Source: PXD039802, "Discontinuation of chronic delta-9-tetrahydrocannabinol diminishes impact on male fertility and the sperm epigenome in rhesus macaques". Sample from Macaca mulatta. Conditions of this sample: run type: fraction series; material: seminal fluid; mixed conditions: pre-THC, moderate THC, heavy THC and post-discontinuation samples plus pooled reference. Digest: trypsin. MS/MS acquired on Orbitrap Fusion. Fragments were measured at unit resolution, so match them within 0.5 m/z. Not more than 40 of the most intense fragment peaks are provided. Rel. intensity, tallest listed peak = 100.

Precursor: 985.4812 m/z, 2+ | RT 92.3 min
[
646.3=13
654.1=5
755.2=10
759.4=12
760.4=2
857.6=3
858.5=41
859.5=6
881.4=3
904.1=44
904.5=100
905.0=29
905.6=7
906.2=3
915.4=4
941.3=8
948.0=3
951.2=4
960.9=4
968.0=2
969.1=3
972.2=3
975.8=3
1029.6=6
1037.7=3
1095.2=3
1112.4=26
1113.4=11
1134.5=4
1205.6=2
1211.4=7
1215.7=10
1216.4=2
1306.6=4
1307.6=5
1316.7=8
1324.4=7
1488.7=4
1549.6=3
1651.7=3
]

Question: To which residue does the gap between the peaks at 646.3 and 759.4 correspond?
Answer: They sit 113.1 apart, and that matches leucine or isoleucine (L/I) (residue mass 113.1).

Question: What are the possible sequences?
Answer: (tmtpro)-GQGVLVGNWTGDYQDG
Confidence in the match: 99%

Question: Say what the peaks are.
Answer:
646.3: b4
654.1: y6
755.2: y7
759.4: b5
760.4: b5 isotope
858.5: b6
859.5: b6 isotope
915.4: b7
941.3: y8
1029.6: b8
1095.2: y10-17
1112.4: y10
1113.4: y10 isotope
1211.4: y11
1215.7: b9
1306.6: y12-18
1307.6: y12-17
1316.7: b10
1324.4: y12
1488.7: b12
1651.7: b13

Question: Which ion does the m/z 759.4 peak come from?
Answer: Ion b5 is the peak at m/z 759.4: the first 5 residues (GQGVL), charge 1+.

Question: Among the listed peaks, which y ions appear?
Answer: y6, y7, y8, y10, y11 and y12.

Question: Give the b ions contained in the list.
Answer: b4, b5, b6, b7, b8, b9, b10, b12 and b13.